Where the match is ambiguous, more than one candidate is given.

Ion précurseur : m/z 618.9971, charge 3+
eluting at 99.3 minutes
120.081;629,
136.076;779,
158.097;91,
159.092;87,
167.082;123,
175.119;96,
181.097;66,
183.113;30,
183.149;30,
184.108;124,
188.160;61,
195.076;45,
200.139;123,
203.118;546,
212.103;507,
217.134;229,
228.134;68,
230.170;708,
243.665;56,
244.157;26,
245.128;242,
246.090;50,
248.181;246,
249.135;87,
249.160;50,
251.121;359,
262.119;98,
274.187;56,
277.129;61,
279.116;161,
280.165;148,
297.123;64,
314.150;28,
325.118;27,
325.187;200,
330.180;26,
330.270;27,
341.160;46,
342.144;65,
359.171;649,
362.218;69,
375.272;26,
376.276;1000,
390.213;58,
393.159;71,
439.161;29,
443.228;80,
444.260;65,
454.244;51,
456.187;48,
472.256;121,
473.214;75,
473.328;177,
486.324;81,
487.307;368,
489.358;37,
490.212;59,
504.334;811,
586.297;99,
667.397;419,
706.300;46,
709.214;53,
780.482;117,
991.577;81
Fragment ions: 376.276 -> y1, 504.334 -> y2, 136.076 -> Y immonium, 230.170 -> cleaved tag, 359.171 -> int(NPF), 120.081 -> F immonium, 212.103 -> int(NP), 667.397 -> y3, 487.307 -> y2-NH3, 251.121 -> a2, 245.128 -> int(PF), 217.134 -> int(PF-CO), 325.187 -> int(NLP), 279.116 -> b2, 184.108 -> int(NP-CO), 200.139 -> int(NL-CO), 472.256 -> int(PFNL), 780.482 -> y4, 262.119 -> int(FN), 991.577 -> y6, 486.324 -> y2-H2O, 473.214 -> int(NPFN), 393.159 -> b3, 228.134 -> int(NL), 490.212 -> b4, 246.090 -> int(MN), 244.157 -> y2-NH3^2
Candidate: FMNPFNLPNLYQK[+229.1629] (99%)
Molecular formula: C85[13C]4H132N19[15N]O21S
Monoisotopic mass: 1853.9701 Da
Share of listed intensity explained: 73%
Organism: Mus musculus
Order taken from the database: F1-M2, F5-L7, P8-N9

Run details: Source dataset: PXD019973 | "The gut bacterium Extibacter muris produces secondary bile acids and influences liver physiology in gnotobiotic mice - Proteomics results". The material is from Mus musculus. Mice were colonized from birth with the minimal microbiota Oligo-MM with or without Extibacter muris and fed a low-fat or high-fat diet for eight weeks. Liver proteomes were measured by TMT-labelled untargeted proteomics to assess the effect of E. muris colonization. Sample conditions: material: liver. Digestion of the proteins employed trypsin. The mass spectrometer was Q Exactive HF.